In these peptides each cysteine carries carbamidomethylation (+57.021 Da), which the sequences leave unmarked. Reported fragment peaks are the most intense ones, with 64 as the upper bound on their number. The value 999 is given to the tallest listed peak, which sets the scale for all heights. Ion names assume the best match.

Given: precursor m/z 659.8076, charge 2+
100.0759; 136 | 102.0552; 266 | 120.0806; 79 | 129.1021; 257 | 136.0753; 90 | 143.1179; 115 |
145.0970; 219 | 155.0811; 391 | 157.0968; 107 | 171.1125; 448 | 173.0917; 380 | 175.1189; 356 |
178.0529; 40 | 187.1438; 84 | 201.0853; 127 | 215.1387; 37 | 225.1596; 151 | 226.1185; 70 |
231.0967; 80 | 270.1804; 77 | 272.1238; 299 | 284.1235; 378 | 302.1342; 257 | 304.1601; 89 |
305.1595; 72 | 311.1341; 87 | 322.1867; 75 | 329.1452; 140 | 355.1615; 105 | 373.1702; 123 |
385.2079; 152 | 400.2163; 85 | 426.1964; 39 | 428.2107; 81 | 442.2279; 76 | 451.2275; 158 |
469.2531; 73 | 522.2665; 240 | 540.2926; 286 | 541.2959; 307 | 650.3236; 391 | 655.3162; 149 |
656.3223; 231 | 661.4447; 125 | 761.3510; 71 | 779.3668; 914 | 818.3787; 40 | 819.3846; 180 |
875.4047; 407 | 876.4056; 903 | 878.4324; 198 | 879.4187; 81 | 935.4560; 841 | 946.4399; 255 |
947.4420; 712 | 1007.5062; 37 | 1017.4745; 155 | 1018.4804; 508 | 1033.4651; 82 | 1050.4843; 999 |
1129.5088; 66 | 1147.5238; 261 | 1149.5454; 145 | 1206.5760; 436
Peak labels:
- 175.1189: y1 +R
- 322.1867: y2 +F
- 469.2531: y3 +F
- 540.2926: y4 +A
- 655.3162: y5 +D
- 818.3787: y6 +Y
- 875.4047: y7 +G
- 946.4399: y8 +A
- 1017.4745: y9 +A
- 173.0917: b2 +AT
- 302.1342: b3 +E
- 373.1702: b4 +A
- 305.1595: y2-17
- 155.0811: b2-18
- 284.1235: b3-18
- 355.1615: b4-18
- 426.1964: b5-18
- 145.0970: a2
- 272.1238: int(EAA)
- 329.1452: int(EAAG)
- 102.0552: Imm-E
- 120.0806: Imm-F
- 136.0753: Imm-Y
Putative peptide: ATEAAGYDAFFR
ID confidence: very high, 99%
Calculated monoisotopic mass: 1317.5990 Da | Mass error: +1.3 ppm | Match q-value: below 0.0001 | Organism: Amycolatopsis mediterranei | Stretches of unproven order: A1-T2
Probable second peptide in the scan: IGVDGVEQAFER [z=2] - b2 171.1125, b3 270.1804, y2 304.1601, b4 385.2079, b5 442.2279, y3 451.2275, y4 522.2665, b6 541.2959, y5 650.3236, y6 779.3668, y7 878.4324, y8 935.4560, y9 1050.4843, y10 1149.5454, y11 1206.5760

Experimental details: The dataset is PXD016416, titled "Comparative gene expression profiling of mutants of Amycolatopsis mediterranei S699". The sample originates from Amycolatopsis mediterranei S699. Experimental condition: material: cells. The protein sample was treated with trypsin for digestion. For these measurements the instrument was Q Exactive.